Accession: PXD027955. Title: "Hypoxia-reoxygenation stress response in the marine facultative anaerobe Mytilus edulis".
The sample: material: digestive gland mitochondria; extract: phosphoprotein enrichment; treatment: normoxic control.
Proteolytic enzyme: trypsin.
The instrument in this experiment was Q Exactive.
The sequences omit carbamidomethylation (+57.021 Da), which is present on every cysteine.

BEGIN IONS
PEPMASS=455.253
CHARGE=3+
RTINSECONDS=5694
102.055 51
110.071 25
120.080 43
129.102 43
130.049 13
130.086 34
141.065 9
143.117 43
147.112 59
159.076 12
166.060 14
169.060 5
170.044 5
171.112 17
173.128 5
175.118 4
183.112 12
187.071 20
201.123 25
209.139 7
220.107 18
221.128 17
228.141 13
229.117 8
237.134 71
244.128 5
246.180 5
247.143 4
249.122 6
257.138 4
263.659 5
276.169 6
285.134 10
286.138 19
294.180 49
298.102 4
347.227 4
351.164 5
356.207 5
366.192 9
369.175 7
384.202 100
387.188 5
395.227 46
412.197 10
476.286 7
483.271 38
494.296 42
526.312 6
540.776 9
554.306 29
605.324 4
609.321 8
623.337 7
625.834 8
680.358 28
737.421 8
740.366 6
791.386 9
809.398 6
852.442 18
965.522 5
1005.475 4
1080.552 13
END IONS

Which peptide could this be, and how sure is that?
{"LGIDLDKDFTVK": 0.99}

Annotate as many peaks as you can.
147.11 y1 +K, 246.18 y2 +V, 347.23 y3 +T, 494.30 y4 +F, 609.32 y5 +D, 737.42 y6 +K, 852.44 y7 +D, 965.52 y8 +L, 483.27 y8^2, 1080.55 y9 +D, 540.78 y9^2, 625.83 y11^2 +GI, 171.11 b2 +LG, 129.10 y1-H2O, 130.09 y1-NH3, 476.29 y4-H2O, 143.12 a2, 286.14 int(GID), 120.08 F immonium

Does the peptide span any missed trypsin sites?
1 missed, following K7.

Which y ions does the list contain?
y1, y2, y3, y4, y5, y6, y7, y8, y9 and y11.

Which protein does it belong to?
Failed axon connections homolog (MEDL_67362, A0A8S3VLP8), residues 346 to 357; number of other genes with the same peptide: 2.

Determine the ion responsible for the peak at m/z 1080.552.
mz=1080.552; ion=y9; description=the last 9 residues (DLDKDFTVK), charge 1+